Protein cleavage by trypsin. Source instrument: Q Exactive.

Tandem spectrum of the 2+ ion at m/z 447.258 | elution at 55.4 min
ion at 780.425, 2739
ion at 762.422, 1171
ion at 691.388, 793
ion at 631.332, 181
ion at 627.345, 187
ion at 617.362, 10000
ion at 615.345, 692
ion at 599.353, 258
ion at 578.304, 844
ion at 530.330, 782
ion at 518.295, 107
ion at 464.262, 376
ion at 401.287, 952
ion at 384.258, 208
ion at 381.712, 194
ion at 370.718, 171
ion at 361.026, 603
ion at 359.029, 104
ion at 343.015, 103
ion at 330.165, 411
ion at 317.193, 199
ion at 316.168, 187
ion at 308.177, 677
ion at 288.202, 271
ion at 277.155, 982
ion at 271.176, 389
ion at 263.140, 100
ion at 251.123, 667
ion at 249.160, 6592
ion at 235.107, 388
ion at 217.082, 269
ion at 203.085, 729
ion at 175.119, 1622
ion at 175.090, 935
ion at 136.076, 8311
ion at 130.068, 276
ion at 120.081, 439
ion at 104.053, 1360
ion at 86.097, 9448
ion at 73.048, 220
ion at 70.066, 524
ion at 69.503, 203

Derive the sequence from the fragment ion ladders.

The 2+ precursor ion, m/z 447.258, has neutral mass 892.501 Da.

The y ions, taken from the C-terminus, build up from water plus a proton (19.018):
y1 175.119: +156.101 = R
y2 288.202: +113.083 = L/I
y3 401.287: +113.085 = L/I
y4 530.330: +129.043 = E
y5 617.362: +87.032 = S
y6 780.425: +163.063 = Y
MH+ exceeds the last y ion by 113.08, corresponding to L/I

LYSELLR matches; calculated mass 892.502 Da. Telling L from I takes more than these masses.

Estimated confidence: 0.99
Fragment annotation: 86.10 (immonium L/I); 136.08 (immonium Y); 175.12 (y1); 217.08 (internal-SE); 249.16 (a2); 271.18 (y2-NH3); 277.16 (b2); 288.20 (y2); 330.17 (internal-SEL); 381.71 (y6-H2O 2+); 384.26 (y3-NH3); 401.29 (y3); 530.33 (y4); 599.35 (y5-H2O); 617.36 (y5); 780.43 (y6)
Probably co-isolated: MALNFAAR/2 at m/z 447.24, with 203.09 (b2); 316.17 (b3); 317.19 (y3); 464.26 (y4); 578.30 (y5); 691.39 (y6); 762.42 (y7)